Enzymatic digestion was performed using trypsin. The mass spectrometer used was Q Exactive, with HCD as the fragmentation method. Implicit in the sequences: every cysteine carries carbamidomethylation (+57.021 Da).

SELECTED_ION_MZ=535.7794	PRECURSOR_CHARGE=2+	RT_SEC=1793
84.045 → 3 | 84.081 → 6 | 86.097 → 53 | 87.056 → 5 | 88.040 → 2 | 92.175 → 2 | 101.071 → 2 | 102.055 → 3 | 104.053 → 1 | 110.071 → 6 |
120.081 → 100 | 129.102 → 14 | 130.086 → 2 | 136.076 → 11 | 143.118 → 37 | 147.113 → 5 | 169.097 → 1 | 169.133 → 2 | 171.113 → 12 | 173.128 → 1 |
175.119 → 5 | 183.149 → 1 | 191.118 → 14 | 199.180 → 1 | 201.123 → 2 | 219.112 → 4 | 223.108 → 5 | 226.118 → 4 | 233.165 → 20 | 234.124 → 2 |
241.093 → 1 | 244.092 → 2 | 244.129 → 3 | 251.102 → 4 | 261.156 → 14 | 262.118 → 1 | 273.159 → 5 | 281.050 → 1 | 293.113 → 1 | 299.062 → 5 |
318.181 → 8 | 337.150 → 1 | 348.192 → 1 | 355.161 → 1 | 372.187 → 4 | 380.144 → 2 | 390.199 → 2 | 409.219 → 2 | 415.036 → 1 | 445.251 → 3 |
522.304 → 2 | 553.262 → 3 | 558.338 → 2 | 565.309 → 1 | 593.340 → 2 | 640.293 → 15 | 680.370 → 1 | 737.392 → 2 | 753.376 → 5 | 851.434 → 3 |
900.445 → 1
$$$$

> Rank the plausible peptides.
GLFISYENK [near certain, 99%]

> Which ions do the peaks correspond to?
84.045 imm. E-H2O
84.081 imm. K-NH3
86.097 imm. L/I
87.056 imm. N
102.055 imm. E
120.081 imm. F
129.102 y1-H2O
130.086 y1-NH3
136.076 imm. Y
143.118 a2
147.113 y1
171.113 b2
173.128 int IS-CO
201.123 int IS
223.108 int SY-CO
244.092 int EN
244.129 y2-NH3
251.102 int SY
261.156 y2
293.113 int YE
318.181 b3
348.192 int FIS
372.187 y3-H2O
380.144 int SYE
390.199 y3
553.262 y4
640.293 y5
753.376 y6
900.445 y7

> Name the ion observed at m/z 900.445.
m/z 900.445: y7, the last 7 residues (FISYENK), charge 1+.